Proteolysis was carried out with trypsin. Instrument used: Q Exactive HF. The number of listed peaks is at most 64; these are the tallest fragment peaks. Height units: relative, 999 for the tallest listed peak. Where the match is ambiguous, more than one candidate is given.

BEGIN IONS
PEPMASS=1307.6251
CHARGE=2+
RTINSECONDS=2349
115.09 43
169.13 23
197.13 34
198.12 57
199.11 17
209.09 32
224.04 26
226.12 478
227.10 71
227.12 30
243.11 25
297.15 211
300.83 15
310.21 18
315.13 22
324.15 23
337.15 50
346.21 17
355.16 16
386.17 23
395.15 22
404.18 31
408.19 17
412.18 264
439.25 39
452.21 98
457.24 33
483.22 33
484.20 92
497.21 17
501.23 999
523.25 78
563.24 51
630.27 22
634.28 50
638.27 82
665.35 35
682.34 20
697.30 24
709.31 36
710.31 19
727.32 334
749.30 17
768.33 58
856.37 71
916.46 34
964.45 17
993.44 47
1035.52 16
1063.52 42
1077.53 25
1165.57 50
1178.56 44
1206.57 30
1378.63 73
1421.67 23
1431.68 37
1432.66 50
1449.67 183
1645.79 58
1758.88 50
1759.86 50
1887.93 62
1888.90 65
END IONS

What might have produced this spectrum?
LTNQPQPHFDEAAPVIEPEPQADA
P(correct): 0.99
Could also be: none found

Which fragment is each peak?
501.23 -> y5; 226.12 -> internal-QP; 727.32 -> y7; 412.18 -> internal-PQAD; 297.15 -> internal-PQA; 1449.67 -> b13; 452.21 -> internal-PEPQ; 484.20 -> y5-17; 638.27 -> internal-PEPQAD; 523.25 -> internal-PEPQA; 1378.63 -> b12; 227.10 -> internal-EP; 856.37 -> y8; 1887.93 -> b17; 1645.79 -> b15; 198.12 -> internal-QP-28; 337.15 -> internal-EPQ-18; 1165.57 -> y11; 1758.88 -> b16; 1178.56 -> b10; 1063.52 -> b9; 439.25 -> internal-PVIE; 709.31 -> y7-18; 665.35 -> internal-PVIEPE; 916.46 -> b8; 197.13 -> b2-18; 457.24 -> b4; 483.22 -> y5-18; 209.09 -> internal-EP-18; 404.18 -> y4; 243.11 -> internal-NQ; 1421.67 -> a13; 386.17 -> y4-18; 324.15 -> internal-PEP; 315.13 -> internal-QAD; 630.27 -> y6; 682.34 -> b6; 310.21 -> internal-PVI; 199.11 -> internal-EP-28; 497.21 -> internal-PHFD; 355.16 -> internal-EPQ

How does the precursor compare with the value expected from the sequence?
The calculated m/z equals 1307.6246; accordingly, the error equals +0.4 ppm.

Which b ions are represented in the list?
b4, b6, b8, b9, b10, b12, b13, b15, b16 and b17.

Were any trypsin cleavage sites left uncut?
No site was missed.

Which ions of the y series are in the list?
y4, y5, y6, y7, y8 and y11.